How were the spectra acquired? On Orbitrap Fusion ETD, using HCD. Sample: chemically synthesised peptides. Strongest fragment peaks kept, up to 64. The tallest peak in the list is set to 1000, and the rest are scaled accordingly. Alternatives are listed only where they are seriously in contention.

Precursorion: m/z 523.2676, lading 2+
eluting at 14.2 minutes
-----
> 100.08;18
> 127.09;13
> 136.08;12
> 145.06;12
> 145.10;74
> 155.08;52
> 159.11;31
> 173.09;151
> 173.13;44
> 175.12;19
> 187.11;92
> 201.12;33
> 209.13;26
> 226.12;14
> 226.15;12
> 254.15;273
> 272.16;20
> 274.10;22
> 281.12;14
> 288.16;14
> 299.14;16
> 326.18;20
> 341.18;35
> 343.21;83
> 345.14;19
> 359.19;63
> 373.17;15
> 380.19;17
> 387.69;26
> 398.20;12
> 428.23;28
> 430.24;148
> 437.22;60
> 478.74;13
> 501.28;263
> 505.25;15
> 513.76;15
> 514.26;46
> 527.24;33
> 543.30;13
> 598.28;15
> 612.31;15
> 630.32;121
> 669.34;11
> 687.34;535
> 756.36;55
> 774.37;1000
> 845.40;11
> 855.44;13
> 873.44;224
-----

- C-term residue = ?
  Arginine, i.e. R.

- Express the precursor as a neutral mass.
  Neutral mass: 1044.521 Da; formula: (m/z − 1.00728) × 2.

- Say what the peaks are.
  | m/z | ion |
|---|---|
| 774.37 | y8 |
| 687.34 | y7 |
| 254.15 | b3-H2O |
| 501.28 | y5 |
| 873.44 | y9 |
| 173.09 | b2 |
| 430.24 | y4 |
| 630.32 | y6 |
| 187.11 | int(VS) |
| 343.21 | y3 |
| 145.10 | a2 |
| 359.19 | b4 |
| 437.22 | y9²⁺ |
| 756.36 | y8-H2O |
| 155.08 | b2-H2O |
| 514.26 | prec-H2O²⁺ |
| 173.13 | int(TV-CO) |
| 341.18 | b4-H2O |
| 527.24 | b6-H2O |
| 201.12 | int(TV) |
| 159.11 | int(VS-CO) |
| 387.69 | y8²⁺ |
| 274.10 | int(SGE) |
| 326.18 | y3-NH3 |
| 272.16 | b3 |
| 175.12 | y1 |
| 345.14 | int(SGEA) |
| 373.17 | int(VSGE) |
| 598.28 | b7-H2O |
| 612.31 | y6-H2O |
| 288.16 | int(TVS) |
| 478.74 | y10-H2O²⁺ |
| 855.44 | y9-H2O |
| 398.20 | b5-H2O |
| 145.06 | int(SG) |
| 669.34 | y7-H2O |

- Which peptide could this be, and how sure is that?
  {"ATVSGEASPAR": "99%"}

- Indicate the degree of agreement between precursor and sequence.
  The calculated m/z comes out at 523.2673, for an error of +0.6 ppm.

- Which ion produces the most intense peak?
  m/z 774.37 is y8: the last 8 residues (SGEASPAR), charge 1+.